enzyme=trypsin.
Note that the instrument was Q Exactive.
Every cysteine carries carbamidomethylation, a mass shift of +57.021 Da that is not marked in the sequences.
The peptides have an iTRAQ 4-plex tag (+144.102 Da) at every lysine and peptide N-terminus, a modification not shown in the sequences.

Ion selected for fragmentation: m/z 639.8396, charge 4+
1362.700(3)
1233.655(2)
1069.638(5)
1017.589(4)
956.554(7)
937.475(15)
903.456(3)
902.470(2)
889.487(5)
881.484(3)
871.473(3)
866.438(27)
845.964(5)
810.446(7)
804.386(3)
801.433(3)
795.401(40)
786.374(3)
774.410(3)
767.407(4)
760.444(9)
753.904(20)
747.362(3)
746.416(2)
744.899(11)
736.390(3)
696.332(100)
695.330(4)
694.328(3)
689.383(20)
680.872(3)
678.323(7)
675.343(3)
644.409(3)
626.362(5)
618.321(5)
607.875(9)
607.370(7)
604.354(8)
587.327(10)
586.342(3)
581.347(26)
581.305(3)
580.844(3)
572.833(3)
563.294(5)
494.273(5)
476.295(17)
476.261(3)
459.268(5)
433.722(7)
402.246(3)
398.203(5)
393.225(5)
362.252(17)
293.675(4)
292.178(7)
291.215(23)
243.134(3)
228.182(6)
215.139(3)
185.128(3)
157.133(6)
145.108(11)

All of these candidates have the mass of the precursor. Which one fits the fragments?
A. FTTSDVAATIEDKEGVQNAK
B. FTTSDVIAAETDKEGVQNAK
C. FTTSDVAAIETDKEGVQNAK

Option: C; peptide: FTTSDVAAIETDKEGVQNAK. Count of matched b and y ions: 18 for A, 16 for B and 20 for C.

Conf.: 0.99
Peak annotations: 145.11 -> tag ion; 157.13 -> int. AI-CO; 185.13 -> int. AI; 215.14 -> int. IE-CO; 243.13 -> int. IE; 291.22 -> y1; 292.18 -> b1; 362.25 -> y2; 393.23 -> b2; 402.25 -> int. KE; 459.27 -> y3-NH3; 476.26 -> b3-H2O; 476.30 -> y3; 494.27 -> b3; 563.29 -> b4-H2O; 572.83 -> y8-NH3++; 581.31 -> b4; 581.35 -> y8++; 586.34 -> y4-H2O; 587.33 -> y4-NH3; 604.35 -> y4; 618.32 -> int. ETDK; 678.32 -> b5-H2O; 680.87 -> y10-NH3++; 689.38 -> y10++; 696.33 -> b5; 744.90 -> y11-H2O++; 753.90 -> y11++; 760.44 -> y6; 767.41 -> a6; 795.40 -> b6; 801.43 -> y12-H2O++; 810.45 -> y12++; 845.96 -> y13++; 866.44 -> b7; 871.47 -> y7-H2O; 881.48 -> y14++; 889.49 -> y7; 937.48 -> b8